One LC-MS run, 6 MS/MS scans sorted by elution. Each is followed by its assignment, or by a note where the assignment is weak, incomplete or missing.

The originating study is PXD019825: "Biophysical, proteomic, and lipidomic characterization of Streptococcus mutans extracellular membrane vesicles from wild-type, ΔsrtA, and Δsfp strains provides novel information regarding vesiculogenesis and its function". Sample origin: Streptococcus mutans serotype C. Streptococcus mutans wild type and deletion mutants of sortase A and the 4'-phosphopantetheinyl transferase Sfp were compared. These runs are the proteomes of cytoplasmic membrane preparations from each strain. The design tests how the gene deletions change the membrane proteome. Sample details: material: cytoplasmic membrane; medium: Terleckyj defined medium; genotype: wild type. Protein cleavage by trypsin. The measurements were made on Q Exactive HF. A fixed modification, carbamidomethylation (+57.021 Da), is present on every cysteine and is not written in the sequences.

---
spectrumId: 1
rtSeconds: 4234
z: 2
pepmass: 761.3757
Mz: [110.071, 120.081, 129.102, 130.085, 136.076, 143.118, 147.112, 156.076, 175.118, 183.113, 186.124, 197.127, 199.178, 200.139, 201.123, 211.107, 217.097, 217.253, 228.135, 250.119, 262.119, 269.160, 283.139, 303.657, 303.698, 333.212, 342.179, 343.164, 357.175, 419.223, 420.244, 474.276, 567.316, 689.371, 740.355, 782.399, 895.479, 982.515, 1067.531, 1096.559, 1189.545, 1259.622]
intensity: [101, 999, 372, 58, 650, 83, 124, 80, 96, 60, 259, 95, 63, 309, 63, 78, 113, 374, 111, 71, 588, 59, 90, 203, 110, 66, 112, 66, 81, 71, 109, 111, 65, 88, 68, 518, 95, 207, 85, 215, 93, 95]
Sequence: FNYNSISQFSSVK with an M+1 precursor
Confidence: 0.99
Other candidates: -
Calculated mass: 1519.7307 Da | Matched intensity: 58% | Source protein: ABC transporter, permease protein (SMU_2160, Q8DRQ9)
Matched peaks: 120.081: imm(F); 129.102: y1-H2O; 130.085: y1-NH3; 136.076: imm(Y); 147.112: y1; 183.113: int(SI-H2O); 201.123: int(SI); 262.119: b2; 333.212: y3; 420.244: y4; 567.316: y5; 782.399: y7; 895.479: y8; 982.515: y9; 1096.559: y10; 1259.622: y11

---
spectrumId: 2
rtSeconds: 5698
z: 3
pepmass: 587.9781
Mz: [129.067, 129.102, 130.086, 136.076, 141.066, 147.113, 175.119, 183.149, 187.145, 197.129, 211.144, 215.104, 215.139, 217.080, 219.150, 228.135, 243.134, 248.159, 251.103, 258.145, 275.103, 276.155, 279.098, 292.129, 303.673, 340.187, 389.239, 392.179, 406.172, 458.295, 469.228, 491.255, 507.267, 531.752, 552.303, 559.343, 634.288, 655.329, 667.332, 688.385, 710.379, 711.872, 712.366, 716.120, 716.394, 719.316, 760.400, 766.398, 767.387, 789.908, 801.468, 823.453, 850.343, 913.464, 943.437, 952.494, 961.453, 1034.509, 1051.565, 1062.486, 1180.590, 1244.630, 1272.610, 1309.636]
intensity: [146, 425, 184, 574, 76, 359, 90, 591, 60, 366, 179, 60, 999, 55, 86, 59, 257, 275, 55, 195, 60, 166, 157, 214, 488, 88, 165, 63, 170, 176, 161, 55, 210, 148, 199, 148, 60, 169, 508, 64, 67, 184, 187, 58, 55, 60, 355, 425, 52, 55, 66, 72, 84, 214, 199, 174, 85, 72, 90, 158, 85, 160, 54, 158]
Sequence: ELPLEEVEIETPITK with a sodium ion in place of a proton (+21.982 Da) (unlocalised)
Confidence: 0.90
Other candidates: -
Source protein: Uracil phosphoribosyltransferase (upp, Q8DST6)
Matched peaks: 129.102: y1-H2O; 130.086: y1-NH3; 147.113: y1; 215.139: a2; 243.134: b2; 248.159: y2; 340.187: b3; 458.295: y4; 469.228: int(PLEE); 507.267: y13+++; 559.343: y5; 655.329: y11++; 688.385: y6; 711.872: y12++; 760.400: y13++; 801.468: y7; 943.437: b8-H2O; 952.494: y8; 961.453: b8; 1051.565: y9; 1180.590: y10; 1309.636: y11

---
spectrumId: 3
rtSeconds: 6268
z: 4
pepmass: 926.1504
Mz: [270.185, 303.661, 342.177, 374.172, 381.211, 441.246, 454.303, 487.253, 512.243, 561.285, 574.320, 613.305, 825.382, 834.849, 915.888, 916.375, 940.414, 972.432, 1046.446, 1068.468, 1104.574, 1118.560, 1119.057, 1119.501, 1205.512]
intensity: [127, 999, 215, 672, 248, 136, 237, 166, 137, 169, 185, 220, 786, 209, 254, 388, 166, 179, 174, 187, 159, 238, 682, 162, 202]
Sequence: AMPFELTYADDNNQFLYYN[+0.9840]NAHQDPDTMYAK
Confidence: 0.35
Other candidates: AMPFELTYADDNNQFLYYNN[+0.9840]AHQDPDTMYAK, probability 0.30; AMPFELTYADDN[+0.9840]NQFLYYNNAHQDPDTMYAK, probability 0.10; AMPFELTYADDNN[+0.9840]QFLYYNNAHQDPDTMYAK, probability 0.10; other, probability 0.15
The doubt is over which residue is modified.
Matched peaks for the leading candidate: 374.172: int(PFE); 381.211: y3; 487.253: int(PFEL); 613.305: y5; 825.382: y7; 834.849: y14++; 916.375: y15++; 940.414: y8; 1046.446: y17++; 1068.468: y9; 1205.512: y10

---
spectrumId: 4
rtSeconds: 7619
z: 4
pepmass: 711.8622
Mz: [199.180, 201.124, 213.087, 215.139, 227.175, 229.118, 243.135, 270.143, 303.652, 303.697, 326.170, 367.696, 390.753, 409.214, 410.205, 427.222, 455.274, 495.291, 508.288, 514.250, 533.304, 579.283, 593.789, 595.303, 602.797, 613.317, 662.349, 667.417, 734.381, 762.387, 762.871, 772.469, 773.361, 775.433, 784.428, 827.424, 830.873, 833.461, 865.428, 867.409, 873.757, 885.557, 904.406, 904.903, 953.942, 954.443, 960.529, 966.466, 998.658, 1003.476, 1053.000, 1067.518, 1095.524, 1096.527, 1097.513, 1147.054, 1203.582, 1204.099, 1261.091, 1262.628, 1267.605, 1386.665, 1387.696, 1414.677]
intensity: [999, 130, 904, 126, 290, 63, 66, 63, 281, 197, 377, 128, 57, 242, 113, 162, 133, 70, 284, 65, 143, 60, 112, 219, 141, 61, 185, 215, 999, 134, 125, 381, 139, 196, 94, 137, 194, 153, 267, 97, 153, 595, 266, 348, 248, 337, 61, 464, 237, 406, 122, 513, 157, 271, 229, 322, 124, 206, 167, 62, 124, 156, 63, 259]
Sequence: ILPDITSVVVFDTAFHTTMPEVAYR plus a sodium ion in place of a proton (+21.982 Da), site not determined
Confidence: 0.90
Other candidates: -
Source protein: Acetate kinase (ackA, Q8DS57)
Matched peaks: 199.180: a2; 201.124: int(DI-CO); 213.087: int(PD); 215.139: int(IT); 227.175: b2; 229.118: int(DI); 326.170: int(LPD); 367.696: y6++; 409.214: y3; 508.288: y4; 514.250: int(PDITS); 593.789: y10-H2O++; 602.797: y10++; 613.317: int(PDITSV); 734.381: y6; 830.873: y14++; 865.428: y7; 904.406: y15++; 904.903: y15++ isotope; 953.942: y16++; 954.443: y16++ isotope; 966.466: y8; 1003.476: y17++; 1053.000: y18++; 1067.518: y9; 1096.527: y19++; 1147.054: y20++; 1203.582: y21++; 1261.091: y22++

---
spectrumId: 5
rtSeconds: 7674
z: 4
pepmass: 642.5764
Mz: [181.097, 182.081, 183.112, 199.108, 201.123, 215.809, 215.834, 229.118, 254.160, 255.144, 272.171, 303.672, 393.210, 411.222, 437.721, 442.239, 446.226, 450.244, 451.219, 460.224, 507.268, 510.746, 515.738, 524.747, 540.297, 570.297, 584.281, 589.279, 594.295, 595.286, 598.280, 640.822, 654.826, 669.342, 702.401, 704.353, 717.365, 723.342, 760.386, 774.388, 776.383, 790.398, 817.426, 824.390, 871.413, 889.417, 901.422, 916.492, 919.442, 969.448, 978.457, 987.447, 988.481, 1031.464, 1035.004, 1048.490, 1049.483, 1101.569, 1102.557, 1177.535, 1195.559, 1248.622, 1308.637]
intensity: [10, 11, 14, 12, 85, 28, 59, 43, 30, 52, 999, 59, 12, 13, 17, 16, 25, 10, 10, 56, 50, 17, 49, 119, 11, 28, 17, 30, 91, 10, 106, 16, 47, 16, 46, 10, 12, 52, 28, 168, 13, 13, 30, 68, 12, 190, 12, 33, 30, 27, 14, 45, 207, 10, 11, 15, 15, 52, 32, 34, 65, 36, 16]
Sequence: EVISLIPEEFIVDGFQGIRDPR + a calcium ion in place of two protons (+37.947 Da) (site open)
Confidence: 0.40
Other candidates: other, probability 0.60
Matched peaks: 201.123: a2; 229.118: b2; 254.160: y2-H2O; 255.144: y2-NH3; 272.171: y2; 411.222: b4-H2O; 442.239: int(GIRD); 507.268: y13+++; 919.442: b8; 1048.490: b9; 1177.535: b10-H2O; 1195.559: b10; 1308.637: b11

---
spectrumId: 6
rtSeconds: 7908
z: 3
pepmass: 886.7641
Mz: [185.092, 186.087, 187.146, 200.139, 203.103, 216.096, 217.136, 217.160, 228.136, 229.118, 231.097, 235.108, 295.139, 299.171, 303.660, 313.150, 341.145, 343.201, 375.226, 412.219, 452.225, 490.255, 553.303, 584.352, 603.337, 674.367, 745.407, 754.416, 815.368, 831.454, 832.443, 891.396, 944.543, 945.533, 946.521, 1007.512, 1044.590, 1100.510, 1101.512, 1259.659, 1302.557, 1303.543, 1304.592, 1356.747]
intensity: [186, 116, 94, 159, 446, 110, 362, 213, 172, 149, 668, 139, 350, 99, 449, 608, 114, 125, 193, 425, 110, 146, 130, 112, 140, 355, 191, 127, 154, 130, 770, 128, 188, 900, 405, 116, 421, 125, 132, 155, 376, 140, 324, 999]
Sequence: TEYSFDSGSTNLPSQVLSAALN[+0.9840]LDK
Confidence: 0.90
Other candidates: -
Calculated mass: 2657.2708 Da | Error: -0.1 ppm | Matched intensity: 69% | Source protein: Foldase protein PrsA (prsA, Q8CVC6)
Matched peaks: 185.092: int(PS); 200.139: int(NL-CO); 203.103: a2; 216.096: int(TN); 228.136: int(NL); 229.118: int(LN[+0.9840]); 231.097: b2; 235.108: int(SF); 295.139: int(PSQ-H2O); 313.150: int(PSQ); 343.201: int(LSAA); 375.226: y3; 412.219: int(NLPS); 490.255: y4; 603.337: y5; 674.367: y6; 745.407: y7; 832.443: y8; 945.533: y9; 1007.512: y20-NH3++; 1044.590: y10; 1259.659: y12; 1302.557: b12; 1356.747: y13